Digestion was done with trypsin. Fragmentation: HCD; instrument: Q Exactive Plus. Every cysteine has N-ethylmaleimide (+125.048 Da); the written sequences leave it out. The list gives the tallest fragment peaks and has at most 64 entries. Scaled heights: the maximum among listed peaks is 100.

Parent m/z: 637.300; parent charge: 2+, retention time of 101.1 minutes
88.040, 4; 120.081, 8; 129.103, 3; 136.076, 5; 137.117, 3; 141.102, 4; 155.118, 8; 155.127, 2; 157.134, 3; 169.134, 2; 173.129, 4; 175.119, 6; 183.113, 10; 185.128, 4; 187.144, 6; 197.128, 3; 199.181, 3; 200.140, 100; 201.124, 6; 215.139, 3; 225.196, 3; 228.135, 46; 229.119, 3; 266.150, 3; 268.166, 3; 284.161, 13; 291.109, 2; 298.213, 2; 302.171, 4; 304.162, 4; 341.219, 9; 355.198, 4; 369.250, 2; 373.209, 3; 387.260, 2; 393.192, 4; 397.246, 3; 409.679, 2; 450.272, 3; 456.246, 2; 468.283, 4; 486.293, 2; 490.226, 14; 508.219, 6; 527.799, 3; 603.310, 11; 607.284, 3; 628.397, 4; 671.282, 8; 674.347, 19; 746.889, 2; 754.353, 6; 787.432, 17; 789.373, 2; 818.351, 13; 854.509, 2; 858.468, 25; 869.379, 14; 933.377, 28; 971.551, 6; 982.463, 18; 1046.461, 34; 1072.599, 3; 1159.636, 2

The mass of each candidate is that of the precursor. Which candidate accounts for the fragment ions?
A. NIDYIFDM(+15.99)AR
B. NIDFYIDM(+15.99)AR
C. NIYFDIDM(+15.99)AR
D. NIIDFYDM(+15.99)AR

Result: D, NIIDFYDM(+15.99)AR. Matches (b and y ions) = 5 for A, 6 for B, 5 for C and 12 for D.

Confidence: near certain
Marked peaks:
- immonium D, 88.040
- immonium F, 120.081
- immonium Y, 136.076
- y1, 175.119
- a2, 200.140
- b2, 228.135
- ID internal, 229.119
- b3, 341.219
- y3, 393.192
- y6++, 409.679
- b4, 456.246
- y4, 508.219
- b5, 603.310
- y5-CH4SO, 607.284
- y5, 671.282
- y6-CH4SO, 754.353
- y6, 818.351
- y7-CH4SO, 869.379
- y7, 933.377
- y8-CH4SO, 982.463
- y8, 1046.461
Another precursor seems to contribute: LSTIALALGEER (2+), giving b2 201.124, b3 302.171, y2 304.162, b5 486.293, y4 490.226, y6 674.347, y7 787.432, y8 858.468, y9 971.551, y10 1072.599, y11 1159.636